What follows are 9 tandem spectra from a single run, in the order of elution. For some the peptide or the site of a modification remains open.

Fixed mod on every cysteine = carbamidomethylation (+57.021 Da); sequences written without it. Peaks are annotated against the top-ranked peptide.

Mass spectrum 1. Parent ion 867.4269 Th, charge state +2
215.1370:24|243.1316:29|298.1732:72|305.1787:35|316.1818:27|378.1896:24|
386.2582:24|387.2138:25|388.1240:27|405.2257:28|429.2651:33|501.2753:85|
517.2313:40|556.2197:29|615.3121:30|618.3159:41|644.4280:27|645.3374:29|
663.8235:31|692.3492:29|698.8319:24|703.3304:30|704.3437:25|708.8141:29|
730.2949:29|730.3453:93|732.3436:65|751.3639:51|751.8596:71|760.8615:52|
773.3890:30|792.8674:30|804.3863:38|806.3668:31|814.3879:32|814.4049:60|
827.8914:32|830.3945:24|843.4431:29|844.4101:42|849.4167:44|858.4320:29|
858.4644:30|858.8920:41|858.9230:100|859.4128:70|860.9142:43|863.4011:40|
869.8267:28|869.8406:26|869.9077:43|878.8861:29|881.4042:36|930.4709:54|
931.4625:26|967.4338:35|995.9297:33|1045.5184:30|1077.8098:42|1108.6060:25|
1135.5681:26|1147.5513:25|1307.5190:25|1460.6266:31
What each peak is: 501.28 [y4]; 615.31 [y5 +N]; 730.35 [y6 +D]; 843.44 [y7 +L]; 930.47 [y8 +S]; 215.14 [b2 +LT]; 316.18 [b3 +T]; 429.27 [b4 +L]; 703.33 [b6 +CN]; 804.39 [b7 +T]; 751.36 [y13-H2O++]; 751.86 [y13-NH3++]; 298.17 [b3-H2O]; 858.43 [precursor-H2O++]; 858.92 [precursor-NH3++]
Sequence: LTTLCNTSLDNPTQR - 99%
Chemical formula: C70H120N22O27S; Explained intensity: 32%; Organism: Homo sapiens; Order not fixed by the main ion series: L1-T2, C5-N6, P12-R15

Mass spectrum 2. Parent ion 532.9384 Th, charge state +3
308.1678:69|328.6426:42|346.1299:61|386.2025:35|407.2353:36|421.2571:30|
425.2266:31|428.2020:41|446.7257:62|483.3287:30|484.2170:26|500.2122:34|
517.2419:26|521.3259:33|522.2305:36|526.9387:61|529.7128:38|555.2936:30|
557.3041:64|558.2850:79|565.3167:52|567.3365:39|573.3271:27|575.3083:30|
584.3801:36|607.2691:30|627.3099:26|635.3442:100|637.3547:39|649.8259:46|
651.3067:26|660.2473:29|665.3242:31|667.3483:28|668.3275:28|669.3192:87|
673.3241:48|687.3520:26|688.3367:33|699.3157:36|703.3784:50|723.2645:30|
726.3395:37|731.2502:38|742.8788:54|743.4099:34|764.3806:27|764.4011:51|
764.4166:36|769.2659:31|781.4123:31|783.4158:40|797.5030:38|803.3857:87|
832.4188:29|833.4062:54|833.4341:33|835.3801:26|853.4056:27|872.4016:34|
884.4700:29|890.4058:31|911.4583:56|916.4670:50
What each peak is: 575.31 [y5]; 833.41 [y7 +FQ(-nh3)]; 308.17 [b3 +GHI]; 421.26 [b4 +I]; 635.34 [b6 +VD]; 764.38 [b7 +E]; 911.46 [b8 +F]; 557.30 [y5-H2O]; 558.29 [y5-NH3]; 668.33 [y6-H2O]; 669.32 [y6-NH3]
Sequence: GHIIVDEFQ(-nh3)NTNVK - 20%; else GHIIVDEFQN(-nh3)TNVK - 10%; else GHIIVDEFQNTN(-nh3)VK - 10%; else something unlisted - 60%

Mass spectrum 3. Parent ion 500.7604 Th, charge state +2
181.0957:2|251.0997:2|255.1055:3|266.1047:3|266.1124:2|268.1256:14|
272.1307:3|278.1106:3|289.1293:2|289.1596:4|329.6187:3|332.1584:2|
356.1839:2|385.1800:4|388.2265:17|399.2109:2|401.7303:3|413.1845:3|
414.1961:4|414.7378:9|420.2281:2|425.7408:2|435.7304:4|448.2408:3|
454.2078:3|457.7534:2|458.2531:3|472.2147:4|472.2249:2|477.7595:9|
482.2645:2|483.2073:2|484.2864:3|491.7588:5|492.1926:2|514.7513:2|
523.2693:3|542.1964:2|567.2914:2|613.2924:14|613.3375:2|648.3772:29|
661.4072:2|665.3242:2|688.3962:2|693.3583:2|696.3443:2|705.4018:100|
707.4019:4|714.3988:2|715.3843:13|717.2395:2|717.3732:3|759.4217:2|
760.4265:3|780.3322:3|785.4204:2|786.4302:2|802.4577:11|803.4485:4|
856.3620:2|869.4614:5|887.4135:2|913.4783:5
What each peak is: 289.16 [y2 +NR]; 388.23 [y3 +V]; 648.38 [y5 +FI]; 705.40 [y6 +G]; 802.46 [y7 +P]; 401.73 [y7++]; 613.29 [b6]; 272.13 [y2-NH3]; 484.29 [y4-NH3]; 785.42 [y7-NH3]; 278.11 [b3-H2O]; 268.13 [a3]; 491.76 [precursor-H2O++]; 181.10 [int(T(-h2o)P)]
Sequence: DT(-h2o)PGFIVNR - 50%; else D(-h2o)TPGFIVNR - 40%
Organism: Homo sapiens

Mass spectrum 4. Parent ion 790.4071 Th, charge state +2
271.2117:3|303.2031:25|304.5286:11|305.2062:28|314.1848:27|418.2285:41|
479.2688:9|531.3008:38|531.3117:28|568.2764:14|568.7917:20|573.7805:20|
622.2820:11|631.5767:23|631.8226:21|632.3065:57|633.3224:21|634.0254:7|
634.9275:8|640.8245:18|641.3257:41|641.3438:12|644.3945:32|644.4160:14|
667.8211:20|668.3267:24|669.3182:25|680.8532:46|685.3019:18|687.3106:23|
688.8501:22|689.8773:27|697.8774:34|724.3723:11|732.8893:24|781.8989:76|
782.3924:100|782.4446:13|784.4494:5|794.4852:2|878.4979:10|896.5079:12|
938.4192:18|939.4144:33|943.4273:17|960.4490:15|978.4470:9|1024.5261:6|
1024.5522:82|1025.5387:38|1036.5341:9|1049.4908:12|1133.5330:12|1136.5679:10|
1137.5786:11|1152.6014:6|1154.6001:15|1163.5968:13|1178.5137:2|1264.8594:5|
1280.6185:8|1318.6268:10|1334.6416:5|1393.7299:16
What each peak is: 303.20 [y3 +GVK]; 418.23 [y4 +D]; 531.31 [y5 +I]; 644.39 [y6 +I]; 1024.55 [y9 +ENH]; 1152.60 [y10 +Q]; 640.82 [y11++ +Q]; 1393.73 [y12 +L]; 732.89 [y13++ +A]; 685.30 [b6]; 1049.49 [b9 +NHI]; 1334.64 [b12 +IDG]; 667.82 [b12++]; 631.82 [y11-H2O++]; 688.85 [y12-NH3++]; 724.37 [y13-NH3++]; 781.90 [precursor-NH3++]; 668.33 [b12++ 13C]
Sequence: N(deam)ALQQENHIIDGVK - 50%; else NALQ(deam)QENHIIDGVK - 20%; else NALQQEN(deam)HIIDGVK - 20%
Organism: Homo sapiens

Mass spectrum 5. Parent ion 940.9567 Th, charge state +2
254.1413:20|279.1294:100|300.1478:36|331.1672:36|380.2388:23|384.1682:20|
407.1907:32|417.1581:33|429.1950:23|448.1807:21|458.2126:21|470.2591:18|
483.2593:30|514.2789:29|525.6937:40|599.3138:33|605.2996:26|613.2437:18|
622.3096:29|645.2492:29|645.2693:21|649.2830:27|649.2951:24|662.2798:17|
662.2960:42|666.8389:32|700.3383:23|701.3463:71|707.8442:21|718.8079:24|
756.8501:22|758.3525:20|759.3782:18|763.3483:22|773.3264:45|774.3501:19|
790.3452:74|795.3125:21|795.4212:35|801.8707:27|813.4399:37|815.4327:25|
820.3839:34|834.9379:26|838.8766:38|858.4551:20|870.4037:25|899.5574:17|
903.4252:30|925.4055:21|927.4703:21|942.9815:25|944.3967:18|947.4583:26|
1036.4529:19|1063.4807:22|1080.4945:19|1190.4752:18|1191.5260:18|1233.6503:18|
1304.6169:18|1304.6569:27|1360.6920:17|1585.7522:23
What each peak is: 279.13 [y2 +PY]; 407.19 [y3 +Q]; 649.30 [y5 +QN]; 514.28 [b5]; 700.34 [b7 +GE]; 813.44 [b8 +I]; 1360.69 [b12]; 795.42 [b8-H2O]; 1585.75 [b14-NH3]
Sequence: VAEITGEIQQYQNQPY - 80%; else something unlisted - 20%

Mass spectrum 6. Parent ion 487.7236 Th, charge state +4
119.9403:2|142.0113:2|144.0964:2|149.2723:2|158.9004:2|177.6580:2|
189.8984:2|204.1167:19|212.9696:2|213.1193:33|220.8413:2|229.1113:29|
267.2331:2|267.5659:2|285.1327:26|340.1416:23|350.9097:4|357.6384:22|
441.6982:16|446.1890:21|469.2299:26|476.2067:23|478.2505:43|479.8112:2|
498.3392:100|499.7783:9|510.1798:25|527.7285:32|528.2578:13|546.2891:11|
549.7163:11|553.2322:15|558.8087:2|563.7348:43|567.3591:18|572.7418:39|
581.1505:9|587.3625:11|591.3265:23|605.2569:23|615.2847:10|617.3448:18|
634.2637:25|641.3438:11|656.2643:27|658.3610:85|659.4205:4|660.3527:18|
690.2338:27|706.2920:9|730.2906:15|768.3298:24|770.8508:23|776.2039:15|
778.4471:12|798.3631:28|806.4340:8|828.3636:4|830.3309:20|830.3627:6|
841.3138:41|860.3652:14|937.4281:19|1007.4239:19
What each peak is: 498.34 [y4]; 658.36 [y5 +C]; 285.13 [b2 +FH]; 634.26 [b5 +PDH]; 441.70 [b7++ +FT]; 860.37 [b13++]; 641.34 [y5-NH3]
Sequence: FHPDHFTCTFCLRPL - 70%; else something unlisted - 30%

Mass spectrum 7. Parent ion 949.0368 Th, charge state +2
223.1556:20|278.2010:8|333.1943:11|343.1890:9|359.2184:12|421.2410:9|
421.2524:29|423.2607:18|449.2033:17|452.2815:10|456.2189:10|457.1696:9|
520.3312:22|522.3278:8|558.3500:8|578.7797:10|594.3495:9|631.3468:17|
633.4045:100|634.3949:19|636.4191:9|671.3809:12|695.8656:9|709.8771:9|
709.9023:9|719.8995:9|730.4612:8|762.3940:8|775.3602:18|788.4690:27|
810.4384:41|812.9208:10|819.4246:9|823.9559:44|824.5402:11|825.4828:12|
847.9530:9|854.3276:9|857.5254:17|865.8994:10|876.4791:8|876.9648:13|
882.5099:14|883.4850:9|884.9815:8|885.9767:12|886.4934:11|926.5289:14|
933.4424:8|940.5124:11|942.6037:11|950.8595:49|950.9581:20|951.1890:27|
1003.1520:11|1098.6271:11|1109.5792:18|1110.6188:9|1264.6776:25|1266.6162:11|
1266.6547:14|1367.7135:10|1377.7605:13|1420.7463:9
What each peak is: none made
Sequence: unassigned

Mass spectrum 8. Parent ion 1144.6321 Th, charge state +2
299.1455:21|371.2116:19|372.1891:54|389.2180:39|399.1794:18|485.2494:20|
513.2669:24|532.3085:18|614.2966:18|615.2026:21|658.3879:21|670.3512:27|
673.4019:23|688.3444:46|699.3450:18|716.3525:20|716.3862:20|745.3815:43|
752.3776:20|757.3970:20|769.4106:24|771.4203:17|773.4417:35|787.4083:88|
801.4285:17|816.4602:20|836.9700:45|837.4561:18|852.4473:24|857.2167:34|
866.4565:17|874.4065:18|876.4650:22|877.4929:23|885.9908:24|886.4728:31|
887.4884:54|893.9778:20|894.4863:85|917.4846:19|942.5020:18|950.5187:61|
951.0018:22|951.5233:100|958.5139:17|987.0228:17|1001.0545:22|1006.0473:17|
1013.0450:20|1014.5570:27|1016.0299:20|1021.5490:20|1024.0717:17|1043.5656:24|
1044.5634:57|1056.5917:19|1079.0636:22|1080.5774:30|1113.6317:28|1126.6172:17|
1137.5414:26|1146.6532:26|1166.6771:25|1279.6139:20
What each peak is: 389.22 [y3 +WAL]; 745.38 [y6 +ENI]; 688.34 [b7]; 787.41 [b8 +V]; 886.47 [b9 +V]; 1056.59 [b11 +GL]; 836.97 [b16++]; 893.98 [b17++ +N]; 950.52 [b18++ +I]; 1043.57 [b19++ +W]; 1079.06 [b20++ +A]; 958.51 [y18-NH3++]; 1014.56 [y19-H2O++]; 670.35 [b7-H2O]; 769.41 [b8-H2O]; 1166.68 [b12-H2O]; 485.25 [int(NIWA)]; 716.35 [int(PYVENI)]
Sequence: EIISSASVVGLKPYVENIWAL - 99%
Chemical formula: C107H170N24O31; Explained intensity: 33%; Organism: Homo sapiens; Order not fixed by the main ion series: E1-S7, G10-L11, K12-V15

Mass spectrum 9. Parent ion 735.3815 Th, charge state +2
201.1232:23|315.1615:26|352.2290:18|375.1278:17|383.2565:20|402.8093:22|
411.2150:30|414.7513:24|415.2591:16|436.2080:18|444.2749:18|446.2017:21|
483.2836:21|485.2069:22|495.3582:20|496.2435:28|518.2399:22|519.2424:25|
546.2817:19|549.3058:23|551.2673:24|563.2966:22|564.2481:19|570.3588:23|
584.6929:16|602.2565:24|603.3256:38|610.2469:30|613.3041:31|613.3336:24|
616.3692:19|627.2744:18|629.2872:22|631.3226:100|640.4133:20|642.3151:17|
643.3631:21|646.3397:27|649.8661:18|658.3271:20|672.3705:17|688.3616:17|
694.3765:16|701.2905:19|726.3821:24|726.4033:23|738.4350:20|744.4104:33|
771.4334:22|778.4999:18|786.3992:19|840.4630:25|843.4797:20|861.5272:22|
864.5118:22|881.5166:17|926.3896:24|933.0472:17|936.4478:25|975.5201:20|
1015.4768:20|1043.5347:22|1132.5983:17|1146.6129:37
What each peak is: 496.24 [y4]; 627.27 [y5 +M]; 518.24 [b5]; 631.32 [b6 +L]; 744.41 [b7 +L]; 843.48 [b8 +V]; 610.25 [y5-NH3]; 613.30 [b6-H2O]; 726.40 [b7-H2O]; 1043.53 [b10-H2O]; 726.38 [precursor-H2O++]; 315.16 [int(SNL)]; 446.20 [int(MSNL)]
Sequence: TTSDLLLVMSNLY - 80%; else something unlisted - 20%

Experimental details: Organism: Homo sapiens. Sample conditions: material: esophagogastric junction tissue. Proteins were cut into peptides with trypsin. Recorded on autoflex.